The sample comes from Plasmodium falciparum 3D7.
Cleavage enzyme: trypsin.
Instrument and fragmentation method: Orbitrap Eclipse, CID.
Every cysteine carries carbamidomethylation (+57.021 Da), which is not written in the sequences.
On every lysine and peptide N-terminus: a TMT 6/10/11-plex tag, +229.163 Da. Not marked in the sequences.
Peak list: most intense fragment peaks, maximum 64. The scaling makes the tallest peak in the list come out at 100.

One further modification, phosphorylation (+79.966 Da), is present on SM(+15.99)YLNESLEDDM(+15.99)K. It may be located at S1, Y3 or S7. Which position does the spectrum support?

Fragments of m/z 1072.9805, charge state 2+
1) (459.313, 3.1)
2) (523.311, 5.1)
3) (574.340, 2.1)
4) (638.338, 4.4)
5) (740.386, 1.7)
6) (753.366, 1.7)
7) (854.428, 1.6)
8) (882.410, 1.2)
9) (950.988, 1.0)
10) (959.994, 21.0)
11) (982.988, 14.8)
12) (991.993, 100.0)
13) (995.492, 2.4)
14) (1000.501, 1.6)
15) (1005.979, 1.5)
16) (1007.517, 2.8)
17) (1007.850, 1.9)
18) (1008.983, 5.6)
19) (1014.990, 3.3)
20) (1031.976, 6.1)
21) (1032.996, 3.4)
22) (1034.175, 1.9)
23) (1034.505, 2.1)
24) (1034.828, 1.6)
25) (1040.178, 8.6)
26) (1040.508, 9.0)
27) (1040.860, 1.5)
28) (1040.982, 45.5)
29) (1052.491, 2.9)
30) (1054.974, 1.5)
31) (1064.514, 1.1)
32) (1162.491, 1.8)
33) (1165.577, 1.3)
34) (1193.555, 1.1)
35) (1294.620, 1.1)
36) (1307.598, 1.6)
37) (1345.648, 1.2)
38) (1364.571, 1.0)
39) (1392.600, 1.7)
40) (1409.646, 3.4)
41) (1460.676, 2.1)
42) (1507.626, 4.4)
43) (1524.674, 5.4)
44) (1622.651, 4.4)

The site turns out to be S7: SM(+15.99)YLNES(+79.97)LEDDM(+15.99)K. A modification at S7 accounts for b4 at 740.386, b5 at 854.428 and y7 at 1162.491, whereas one at Y3 does not. On the basis of b4 at 740.386, b5 at 854.428 and y7 at 1162.491, the site that fits is S7, not S1.

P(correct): 99%
Ions assigned: 523.311: y2 | 638.338: y3 | 753.366: y4 | 882.410: y5 | 995.492: y6 | 1162.491: y7 | 740.386: b4 | 854.428: b5 | 1392.600: b9 | 1507.626: b10 | 1622.651: b11 | 459.313: y2-CH4SO | 574.340: y3-CH4SO | 1064.514: y7-H3PO4 | 1193.555: y8-H3PO4 | 1307.598: y9-H3PO4 | 1052.491: b7-H3PO4 | 1165.577: b8-H3PO4 | 1294.620: b9-H3PO4 | 1409.646: b10-H3PO4 | 1524.674: b11-H3PO4 | 1040.982: p-CH4SO 2+